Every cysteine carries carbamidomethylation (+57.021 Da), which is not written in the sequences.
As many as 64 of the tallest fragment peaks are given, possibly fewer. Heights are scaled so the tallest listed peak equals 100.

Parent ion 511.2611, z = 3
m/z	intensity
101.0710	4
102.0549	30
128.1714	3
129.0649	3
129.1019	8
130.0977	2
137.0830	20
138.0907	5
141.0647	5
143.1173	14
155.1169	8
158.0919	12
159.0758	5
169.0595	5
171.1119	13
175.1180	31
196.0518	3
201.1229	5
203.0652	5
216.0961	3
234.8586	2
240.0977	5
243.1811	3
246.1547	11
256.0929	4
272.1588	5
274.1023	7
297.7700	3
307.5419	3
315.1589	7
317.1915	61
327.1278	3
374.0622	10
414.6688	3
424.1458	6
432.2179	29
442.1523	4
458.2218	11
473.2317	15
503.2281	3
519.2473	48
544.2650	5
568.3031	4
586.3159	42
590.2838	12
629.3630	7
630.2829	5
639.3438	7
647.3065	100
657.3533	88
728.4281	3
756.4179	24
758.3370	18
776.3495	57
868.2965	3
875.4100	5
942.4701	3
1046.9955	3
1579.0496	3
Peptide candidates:
1. KADTGIAVEGASDAAR 0.99
Mods: none
Cleavages seen: 11 of 15
From protein: Plasma membrane ATPase (DASC09_048750, A0AAV5QTI6)
Protein positions: 626-641
Measured neutral mass: 1530.761 Da
Residues the ladder does not order: K1-G5
Peak annotations:
101.0710 → internal-GA-CO
102.0549 → Imm-E
129.0649 → internal-GA
141.0647 → internal-TG-H2O
143.1173 → internal-GI-CO
158.0919 → y1-NH3+
159.0758 → internal-TG
171.1119 → internal-GI
175.1180 → y1+
203.0652 → internal-SD
216.0961 → internal-GAS
246.1547 → y2+
256.0929 → internal-DTG-H2O
272.1588 → internal-TGI
274.1023 → internal-DTG
317.1915 → y3+
432.2179 → y4+
473.2317 → b5+
519.2473 → y5+
568.3031 → b6-H2O+
586.3159 → b6+
590.2838 → y6+
630.2829 → y7-NH3+
639.3438 → b7-H2O+
647.3065 → y7+
657.3533 → b7+
728.4281 → a8+
756.4179 → b8+
758.3370 → y8-H2O+
776.3495 → y8+
875.4100 → y9+

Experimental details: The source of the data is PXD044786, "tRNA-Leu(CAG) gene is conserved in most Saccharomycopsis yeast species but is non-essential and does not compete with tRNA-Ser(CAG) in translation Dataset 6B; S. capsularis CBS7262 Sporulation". Organism: Saccharomycopsis capsularis. Sample details: strain: CBS7262; material: cells; treatment: sporulation conditions; medium: YM agar; time: 24 days at 25°C. Protease: trypsin. The mass spectrometer was Q Exactive. Multiply charged fragments may be listed at their singly charged m/z, since the data were charge-deconvoluted.